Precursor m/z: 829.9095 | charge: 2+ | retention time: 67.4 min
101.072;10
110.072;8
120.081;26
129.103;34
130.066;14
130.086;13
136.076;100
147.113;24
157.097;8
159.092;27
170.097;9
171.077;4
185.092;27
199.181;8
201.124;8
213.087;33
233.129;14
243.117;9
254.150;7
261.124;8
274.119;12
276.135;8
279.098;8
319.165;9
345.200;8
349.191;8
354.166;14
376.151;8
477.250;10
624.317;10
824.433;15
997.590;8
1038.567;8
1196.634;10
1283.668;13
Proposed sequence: DPYSGTTISLFQAMK 0.99
Elemental formula: C74H115N17O24S; Precursor error: +1.4 ppm; Backbone bonds with an ion: 9 of 14; Source protein: Plectin (PLEC, A0A9L0RSR0); Residues: 3668-3682; Observed mass: 1657.804 Da; Order not shown by the fragments: D1-P2, G5-T6, T7-I8, S9-L10, A13-M14
Fragment annotation: imm(Q) 101.072, imm(F) 120.081, y1-H2O 129.103, y1-NH3 130.086, imm(Y) 136.076, y1 147.113, a2 185.092, IS internal 201.124, b2 213.087, y2-NH3 261.124, FQ internal 276.135, y3 349.191, b3 376.151, y4 477.250, y5 624.317, y7 824.433, y9 1038.567, y11 1196.634, y12 1283.668

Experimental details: The biological material was derived from Equus caballus. Recorded for this sample: material: synovial fluid; extract: ProteoMiner depleted. Digestion: trypsin. Spectra were acquired on Q Exactive.